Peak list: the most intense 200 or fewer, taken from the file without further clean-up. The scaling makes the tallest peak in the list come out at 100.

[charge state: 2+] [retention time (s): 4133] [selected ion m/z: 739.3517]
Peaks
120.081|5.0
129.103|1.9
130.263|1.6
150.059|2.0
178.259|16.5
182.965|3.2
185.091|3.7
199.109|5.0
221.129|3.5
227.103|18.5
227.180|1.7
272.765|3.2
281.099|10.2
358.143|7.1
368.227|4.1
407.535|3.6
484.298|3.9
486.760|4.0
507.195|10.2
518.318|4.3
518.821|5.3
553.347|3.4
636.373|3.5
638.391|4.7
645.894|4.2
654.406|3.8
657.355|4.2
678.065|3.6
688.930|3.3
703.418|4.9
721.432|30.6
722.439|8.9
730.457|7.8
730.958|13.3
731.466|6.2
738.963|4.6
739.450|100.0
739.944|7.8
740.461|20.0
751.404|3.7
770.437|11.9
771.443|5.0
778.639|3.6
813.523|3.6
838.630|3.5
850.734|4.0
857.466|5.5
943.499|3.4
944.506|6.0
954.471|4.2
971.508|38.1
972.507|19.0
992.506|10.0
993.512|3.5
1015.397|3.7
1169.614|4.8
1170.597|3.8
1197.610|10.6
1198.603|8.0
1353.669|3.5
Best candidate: MQRQLLSNPEMM (near certain)
Elemental formula: C60H104N18O19S3
Error: +0.1 ppm
Share of listed intensity explained: 27%
Protein match: Ubiquilin-1 (UBQLN1, Q9UMX0)
Location: 175-186
Protein's organism: Homo sapiens
Residues whose order the peaks leave open: M1-L5, P9-E10
Identified fragments: 150.059 y1 +M, 281.099 y2 +M, 507.195 y4 +PE, 657.355 b5, 770.437 b6 +L, 857.466 b7 +S, 971.508 b8 +N, 1197.610 b10 +PE, 954.471 b8-NH3, 1169.614 a10, 358.143 PEM internal, 771.443 b6 isotope, 972.507 b8 isotope, 1198.603 b10 isotope

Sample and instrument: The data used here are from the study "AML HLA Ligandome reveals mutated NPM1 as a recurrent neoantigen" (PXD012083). The material is from Homo sapiens. Sample details: clinical group: acute myeloid leukemia; extract: HLA-bound peptides (immunoprecipitation). No protease was added before measurement. MS/MS fragmentation: HCD.